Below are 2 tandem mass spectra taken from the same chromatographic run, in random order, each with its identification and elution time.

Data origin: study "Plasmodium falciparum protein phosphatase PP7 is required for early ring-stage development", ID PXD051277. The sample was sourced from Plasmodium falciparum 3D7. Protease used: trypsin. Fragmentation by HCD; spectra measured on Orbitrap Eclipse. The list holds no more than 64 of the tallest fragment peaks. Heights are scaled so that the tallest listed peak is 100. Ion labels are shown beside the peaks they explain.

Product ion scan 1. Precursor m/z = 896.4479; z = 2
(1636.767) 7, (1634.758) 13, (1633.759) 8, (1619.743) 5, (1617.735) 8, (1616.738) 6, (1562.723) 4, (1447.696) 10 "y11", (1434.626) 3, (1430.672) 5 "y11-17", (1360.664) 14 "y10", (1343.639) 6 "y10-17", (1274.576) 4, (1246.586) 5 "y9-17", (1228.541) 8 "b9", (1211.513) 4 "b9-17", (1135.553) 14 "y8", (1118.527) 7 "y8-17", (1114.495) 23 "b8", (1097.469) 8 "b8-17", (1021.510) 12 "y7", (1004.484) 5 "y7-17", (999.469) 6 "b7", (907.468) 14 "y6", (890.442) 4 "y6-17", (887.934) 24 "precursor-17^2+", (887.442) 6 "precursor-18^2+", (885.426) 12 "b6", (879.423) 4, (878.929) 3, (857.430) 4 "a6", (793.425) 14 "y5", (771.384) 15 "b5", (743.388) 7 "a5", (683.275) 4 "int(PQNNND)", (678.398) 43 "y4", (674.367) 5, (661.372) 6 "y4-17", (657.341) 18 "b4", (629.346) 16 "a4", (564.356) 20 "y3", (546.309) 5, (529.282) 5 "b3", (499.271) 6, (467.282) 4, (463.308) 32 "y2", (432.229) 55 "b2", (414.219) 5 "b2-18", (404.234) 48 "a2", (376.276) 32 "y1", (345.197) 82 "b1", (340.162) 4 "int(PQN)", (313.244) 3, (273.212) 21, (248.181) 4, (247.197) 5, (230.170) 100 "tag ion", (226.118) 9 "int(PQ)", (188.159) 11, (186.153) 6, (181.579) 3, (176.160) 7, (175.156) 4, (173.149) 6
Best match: [TMT6plex]-DSPQNNNDNTSK[TMT6plex], secure
Elution time: 22.6 minutes

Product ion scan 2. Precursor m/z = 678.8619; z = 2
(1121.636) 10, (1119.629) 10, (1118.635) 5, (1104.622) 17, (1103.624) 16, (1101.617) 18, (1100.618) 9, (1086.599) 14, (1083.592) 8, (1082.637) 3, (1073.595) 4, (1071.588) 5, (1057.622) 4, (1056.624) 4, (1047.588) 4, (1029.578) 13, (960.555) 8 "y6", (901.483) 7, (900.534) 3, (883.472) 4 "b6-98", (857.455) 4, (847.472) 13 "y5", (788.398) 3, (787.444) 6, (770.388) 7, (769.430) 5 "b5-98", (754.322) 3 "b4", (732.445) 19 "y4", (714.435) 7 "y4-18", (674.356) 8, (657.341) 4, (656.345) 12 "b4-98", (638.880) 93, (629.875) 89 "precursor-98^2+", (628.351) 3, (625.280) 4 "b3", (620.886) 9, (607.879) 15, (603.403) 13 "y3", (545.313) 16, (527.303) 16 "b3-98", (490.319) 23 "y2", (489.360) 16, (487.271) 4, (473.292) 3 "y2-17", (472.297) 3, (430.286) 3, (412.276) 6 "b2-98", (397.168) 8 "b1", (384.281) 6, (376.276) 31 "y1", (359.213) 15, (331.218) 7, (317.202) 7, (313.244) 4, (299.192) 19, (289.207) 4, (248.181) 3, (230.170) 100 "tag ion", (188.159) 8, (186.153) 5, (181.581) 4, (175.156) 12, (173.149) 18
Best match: [TMT6plex]-S[Phospho]IDEINK[TMT6plex], secure
Elution time: 65.8 minutes